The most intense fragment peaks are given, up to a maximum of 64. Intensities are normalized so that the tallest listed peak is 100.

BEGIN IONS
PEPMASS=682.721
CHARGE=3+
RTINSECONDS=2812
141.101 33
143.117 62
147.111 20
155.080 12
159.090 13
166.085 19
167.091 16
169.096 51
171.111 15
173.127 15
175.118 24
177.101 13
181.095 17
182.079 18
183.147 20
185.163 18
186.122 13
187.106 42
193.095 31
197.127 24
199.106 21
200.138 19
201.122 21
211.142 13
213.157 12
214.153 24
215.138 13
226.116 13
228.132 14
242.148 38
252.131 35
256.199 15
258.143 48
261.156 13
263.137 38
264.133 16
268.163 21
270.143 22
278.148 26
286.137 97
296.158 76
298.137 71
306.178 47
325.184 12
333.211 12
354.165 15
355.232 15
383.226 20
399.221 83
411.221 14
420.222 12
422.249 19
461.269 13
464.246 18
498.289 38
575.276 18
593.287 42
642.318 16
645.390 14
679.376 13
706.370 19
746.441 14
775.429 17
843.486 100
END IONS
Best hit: (cam)-VELVPPTPAEIPTAIQSVK
Match confidence: likely, 75%
Other contenders: anything else [long shot, 25%]
Measured neutral mass: 2045.141 Da
Annotated peaks:
147.111  y1
333.211  y3
461.269  y4
645.390  y6
746.441  y7
843.486  y8
422.249  y8++
286.137  b2
399.221  b3
498.289  b4
775.429  b7-H2O
258.143  a2
252.131  int TPA-H2O
270.143  int TPA
278.148  int PPT-H2O
296.158  int PPT
298.137  int PAE
383.226  int IPTA
411.221  int PAEI
464.246  int PPTPA
593.287  int PPTPAE

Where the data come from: Enzyme: trypsin. The technique used to fragment the peptides was HCD.